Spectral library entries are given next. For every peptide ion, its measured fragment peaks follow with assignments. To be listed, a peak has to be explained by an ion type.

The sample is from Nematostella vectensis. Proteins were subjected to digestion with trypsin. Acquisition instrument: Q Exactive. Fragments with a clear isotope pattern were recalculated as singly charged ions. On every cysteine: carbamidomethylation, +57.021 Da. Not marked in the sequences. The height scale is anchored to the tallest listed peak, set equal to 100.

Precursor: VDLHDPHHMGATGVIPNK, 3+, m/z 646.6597
147.113 11 y1
187.108 4 a2
212.103 20 int(PN)
213.087 4 int(DP)
215.102 7 b2
235.119 15 int(PH)
244.129 6 y2-NH3
251.150 9 int(LH)
253.093 15 int(HD)
261.156 14 y2
269.107 5 int(HM)
340.196 8 y3-H2O
341.181 17 y3-NH3
358.208 100 y3
366.178 19 int(DLH)
372.178 6 int(PHH)
437.251 9 a4
465.246 9 b4
471.292 9 y4
481.201 6 int(DLHD)
562.260 5 b5-H2O
580.273 53 b5
728.428 4 y7
805.902 6 y15²⁺
814.386 19 b7
856.489 18 y9
923.448 11 a8
951.442 19 b8
987.530 16 y10
1124.591 17 y11
1139.504 12 b10
1210.545 12 b11
1350.601 27 b13-H2O
1358.699 39 y13
1368.611 46 b13
1439.684 31 a14
1467.676 45 b14
1473.724 5 y14
1610.788 15 y15
1723.874 18 y16
ID confidence: 0.99

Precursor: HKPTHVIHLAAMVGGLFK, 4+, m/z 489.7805
147.113 10 y1
228.134 8 int(GGL)
248.150 5 b2-H2O
261.155 6 y5²⁺
266.161 13 b2
294.182 20 y2
464.287 5 y4
521.308 42 y5
620.376 24 y6
700.387 6 b6
751.417 11 y7
813.475 11 b7
822.453 15 y8
893.485 5 y9
922.538 24 a8
950.532 100 b8
1035.620 12 a9
1063.617 15 b9
1134.651 48 b10
1205.688 61 b11
1336.726 7 b12
ID confidence: 0.99

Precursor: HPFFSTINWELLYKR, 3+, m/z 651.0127
136.076 8 Y immonium
159.092 76 W immonium
175.119 33 y1
215.139 9 int(TI)
217.134 21 int(PF-CO)
228.135 6 int(IN)
235.119 52 b2
243.134 6 int(EL)
245.129 14 int(PF)
273.135 5 int(NW-CO)
301.131 5 int(NW)
303.214 11 y2
316.129 6 int(WE)
364.177 20 b3-H2O
392.197 8 int(PFF)
466.279 39 y3
579.362 57 y4
692.446 100 y5
699.324 27 b6-H2O
717.336 21 b6
803.470 8 y6-H2O
812.409 20 b7-H2O
821.486 73 y6
830.421 12 b7
926.450 34 b8-H2O
944.459 34 b8
1007.572 50 y7
1104.582 17 y8-NH3
1121.609 58 y8
1130.528 5 b9
1234.687 5 y9
1241.573 5 b10-H2O
1422.768 17 y11
1716.902 12 y13
1813.960 14 y14
ID confidence: 0.99